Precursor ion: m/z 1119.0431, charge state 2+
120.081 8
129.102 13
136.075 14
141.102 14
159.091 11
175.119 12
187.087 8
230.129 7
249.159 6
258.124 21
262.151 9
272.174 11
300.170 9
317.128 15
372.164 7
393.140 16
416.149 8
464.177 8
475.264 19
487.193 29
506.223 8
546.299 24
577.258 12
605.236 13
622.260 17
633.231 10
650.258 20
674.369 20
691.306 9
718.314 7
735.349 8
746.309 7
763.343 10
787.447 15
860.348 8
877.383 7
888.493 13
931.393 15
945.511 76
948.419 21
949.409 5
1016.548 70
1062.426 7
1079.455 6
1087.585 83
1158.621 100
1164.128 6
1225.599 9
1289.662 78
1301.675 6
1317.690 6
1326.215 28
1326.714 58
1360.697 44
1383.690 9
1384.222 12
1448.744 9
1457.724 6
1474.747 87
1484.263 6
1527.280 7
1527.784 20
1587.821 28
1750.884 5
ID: AWNDYINAMAAAGTLQAGGVSR 99%
PTMs: none; Chemical formula: C96H149N29O31S; Monoisotopic mass: 2236.0695 Da; Precursor error: +1.0 ppm; Matched intensity: 74%; Cleavages seen: 17 of 21; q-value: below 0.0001; Protein match: Serine/threonine protein kinase (Amuc_1994, B2UP34); Organism: Akkermansia muciniphila; Measured neutral mass: 2236.072 Da; Order taken from the database: A1-W2, L15-Q16, G18-V20
Peak labels: 175.119 is y(1); 262.151 is y(2); 475.264 is y(5); 546.299 is y(6); 787.447 is y(8); 888.493 is y(9); 945.511 is y(10); 1016.548 is y(11); 1087.585 is y(12); 1158.621 is y(13); 1289.662 is y(14); 1360.697 is y(15); 1474.747 is y(16); 1587.821 is y(17); 1750.884 is y(18); 258.124 is b(2); 372.164 is b(3); 487.193 is b(4); 650.258 is b(5); 763.343 is b(6); 877.383 is b(7); 948.419 is b(8); 1079.455 is b(9); 1457.724 is y(16)-NH3; 633.231 is b(5)-NH3; 746.309 is b(6)-NH3; 860.348 is b(7)-NH3; 931.393 is b(8)-NH3; 1062.426 is b(9)-NH3; 230.129 is a(2); 622.260 is a(5); 735.349 is a(6); 317.128 is int(NAM); 393.140 is int(NDY); 506.223 is int(NDYI); 136.075 is Y immonium; 159.091 is W immonium

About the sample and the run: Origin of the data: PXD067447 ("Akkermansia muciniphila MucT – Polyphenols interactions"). Sample from Akkermansia muciniphila ATCC BAA-835. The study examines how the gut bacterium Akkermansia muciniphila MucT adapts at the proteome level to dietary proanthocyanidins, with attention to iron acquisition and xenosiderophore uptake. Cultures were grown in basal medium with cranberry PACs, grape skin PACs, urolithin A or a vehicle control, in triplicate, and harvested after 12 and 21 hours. Conditions of this sample: strain: MucT (ATCC BAA-835); material: cells; medium: basal medium; treatment: vehicle control; time: 21 h. Enzyme: trypsin. Which instrument and fragmentation? Orbitrap Exploris 480 and HCD.